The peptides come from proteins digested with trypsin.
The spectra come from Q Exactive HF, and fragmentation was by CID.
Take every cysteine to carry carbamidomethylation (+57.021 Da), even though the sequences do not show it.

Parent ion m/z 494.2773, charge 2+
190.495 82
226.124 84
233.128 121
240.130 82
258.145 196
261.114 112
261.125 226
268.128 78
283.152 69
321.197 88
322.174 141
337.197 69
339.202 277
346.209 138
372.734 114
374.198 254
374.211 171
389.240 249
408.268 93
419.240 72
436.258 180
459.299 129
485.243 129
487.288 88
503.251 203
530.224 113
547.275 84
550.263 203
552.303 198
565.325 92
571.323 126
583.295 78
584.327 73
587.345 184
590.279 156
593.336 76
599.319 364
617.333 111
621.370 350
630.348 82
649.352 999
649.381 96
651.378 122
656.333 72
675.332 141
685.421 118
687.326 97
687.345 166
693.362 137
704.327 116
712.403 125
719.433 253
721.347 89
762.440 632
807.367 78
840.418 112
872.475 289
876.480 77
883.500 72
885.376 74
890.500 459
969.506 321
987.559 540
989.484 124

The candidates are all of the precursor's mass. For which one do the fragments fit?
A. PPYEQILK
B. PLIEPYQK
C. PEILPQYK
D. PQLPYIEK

D fits best.

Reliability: 0.99
Ions assigned:
* 649.352 = y_5
* 762.440 = y_6
* 890.500 = y_7
* 599.319 = b_5
* 339.202 = b_3
* 389.240 = y_3
* 503.251 = int(PYIE)
* 552.303 = y_4
* 258.145 = y_2-H2O
* 436.258 = b_4
* 322.174 = b_3-NH3
* 571.323 = a_5
* 712.403 = b_6
* 487.288 = int(LPYI)